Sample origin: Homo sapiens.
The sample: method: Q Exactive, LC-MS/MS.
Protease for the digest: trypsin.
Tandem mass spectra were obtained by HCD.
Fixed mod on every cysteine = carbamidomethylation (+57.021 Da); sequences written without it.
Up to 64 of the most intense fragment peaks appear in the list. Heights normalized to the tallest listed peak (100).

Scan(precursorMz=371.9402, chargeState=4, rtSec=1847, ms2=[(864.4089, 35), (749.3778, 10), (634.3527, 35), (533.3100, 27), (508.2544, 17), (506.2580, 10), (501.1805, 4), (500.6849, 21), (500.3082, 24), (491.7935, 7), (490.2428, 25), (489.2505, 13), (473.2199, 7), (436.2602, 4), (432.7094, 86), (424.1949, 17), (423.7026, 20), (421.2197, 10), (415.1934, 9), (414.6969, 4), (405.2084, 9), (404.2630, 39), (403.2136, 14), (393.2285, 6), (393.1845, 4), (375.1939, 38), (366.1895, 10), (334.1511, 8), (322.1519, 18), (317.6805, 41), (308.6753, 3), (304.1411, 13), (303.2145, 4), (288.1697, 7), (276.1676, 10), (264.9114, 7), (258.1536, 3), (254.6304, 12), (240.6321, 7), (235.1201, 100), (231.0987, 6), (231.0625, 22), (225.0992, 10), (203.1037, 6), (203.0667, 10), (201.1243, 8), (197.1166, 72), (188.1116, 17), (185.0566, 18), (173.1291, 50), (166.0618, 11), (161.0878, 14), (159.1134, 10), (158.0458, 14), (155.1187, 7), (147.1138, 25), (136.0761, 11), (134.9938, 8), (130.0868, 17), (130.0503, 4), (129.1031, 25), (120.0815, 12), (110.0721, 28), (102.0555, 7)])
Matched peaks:
immonium E: 102.0555
immonium H: 110.0721
y1-H2O+: 129.1031
y1-NH3+: 130.0868
y1+: 147.1138
internal SL-CO: 173.1291
internal SL: 201.1243
internal N[Deamidated]D-CO: 203.0667
internal TE-CO: 203.1037
internal HS: 225.0992
internal N[Deamidated]D: 231.0625
internal TE: 231.0987
b2+: 235.1201
b5++: 254.6304
y4-H2O++: 258.1536
y2+: 303.2145
b3-H2O+: 304.1411
y5-H2O++: 308.6753
y5++: 317.6805
b3+: 322.1519
y6-H2O++: 366.1895
y6++: 375.1939
a4+: 393.2285
b4-H2O+: 403.2136
y3+: 404.2630
b4+: 421.2197
y7-H2O++: 423.7026
y7-NH3++: 424.1949
y7++: 432.7094
y8++: 489.2505
b5-H2O+: 490.2428
b5+: 508.2544
y4+: 533.3100
y5+: 634.3527
y6+: 749.3778
y7+: 864.4089
Best match: PHSVSLN[Deamidated]DTETRK
Posterior probability: 0.99
Mods: deamidation on N7; Theoretical neutral mass: 1483.7267 Da; Error: +3.4 ppm; Share of listed intensity explained: 71%; Backbone bonds with an ion: 11 of 12; Species: Homo sapiens; Neutral mass: 1483.732 Da; Residues whose order the peaks leave open: P1-H2